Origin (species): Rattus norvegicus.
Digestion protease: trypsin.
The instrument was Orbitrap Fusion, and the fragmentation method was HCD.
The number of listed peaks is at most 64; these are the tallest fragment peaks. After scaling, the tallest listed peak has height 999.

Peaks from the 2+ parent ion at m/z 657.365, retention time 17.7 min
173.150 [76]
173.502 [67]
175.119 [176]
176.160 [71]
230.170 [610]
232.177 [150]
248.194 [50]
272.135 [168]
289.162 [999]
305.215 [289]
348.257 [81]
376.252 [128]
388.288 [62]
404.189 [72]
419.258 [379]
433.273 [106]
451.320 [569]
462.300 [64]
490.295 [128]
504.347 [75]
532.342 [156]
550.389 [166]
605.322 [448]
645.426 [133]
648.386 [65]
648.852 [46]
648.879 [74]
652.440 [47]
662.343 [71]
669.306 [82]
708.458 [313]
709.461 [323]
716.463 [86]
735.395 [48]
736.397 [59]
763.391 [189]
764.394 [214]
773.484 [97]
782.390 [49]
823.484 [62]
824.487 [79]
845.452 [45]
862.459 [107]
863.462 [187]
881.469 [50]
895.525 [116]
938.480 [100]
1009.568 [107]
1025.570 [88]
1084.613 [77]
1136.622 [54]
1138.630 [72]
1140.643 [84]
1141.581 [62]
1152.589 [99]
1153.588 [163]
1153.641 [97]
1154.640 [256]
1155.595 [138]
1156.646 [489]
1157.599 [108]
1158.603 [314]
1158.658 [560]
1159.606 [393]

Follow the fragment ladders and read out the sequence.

Precursor neutral mass is 1312.715 Da (m/z 657.365, charge state 2+).

y fragments, read from the C-terminus, starting with one water and one proton (19.018):
y1 175.119: +156.101 = R
y2 289.162: +114.043 = N
y3 404.189: +115.027 = D
y(n) 669.306: +265.117 = a mass that would fit H + Q
y(n) 782.390: +113.084 = L/I
y(n) 938.480: +156.090 = a mass that would fit R, or G + V
Beyond the last y ion, up to the whole peptide (MH+): 375.24 = A with the terminal +304.21

From the N-terminus, the b series, with one proton (1.007) as its origin:
b1 376.252: +375.245 = A with the terminal +304.21
b2 433.273: +57.021 = G
b3 532.342: +99.069 = V
b4 645.426: +113.084 = L/I
b5 716.463: +71.037 = A
b6 773.484: +57.021 = G
b8 1025.570: +252.086 = a mass that would fit D + H
Last b ion to whole peptide (MH+, less water): 270.14 = a mass that would fit N + R

The complement of y 404.189 lies 137.06 from b 773.484: H

The peptide comes out as (+304.21)-AGVLAGHDNR, calculated mass 1312.717 Da. The steps do not tell L from I, so the letters chosen there are not shown by the ladders.

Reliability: very high
Fragment annotation: 175.119 (y1), 272.135 (y2-17), 289.162 (y2), 305.215 (whole tag), 348.257 (a1), 376.252 (b1), 404.189 (y3), 433.273 (b2), 504.347 (a3), 532.342 (b3), 645.426 (b4), 648.852 (precursor-17^2), 669.306 (y6), 716.463 (b5), 773.484 (b6), 782.390 (y7), 938.480 (y9), 1025.570 (b8)
Probable co-eluting peptide: (+304.21)-NADGTVK(+304.21)/2 at m/z 656.89, with 451.320 (y1), 490.295 (b2), 550.389 (y2), 605.322 (b3), 662.343 (b4), 708.458 (y4), 763.391 (b5), 823.484 (y5), 862.459 (b6)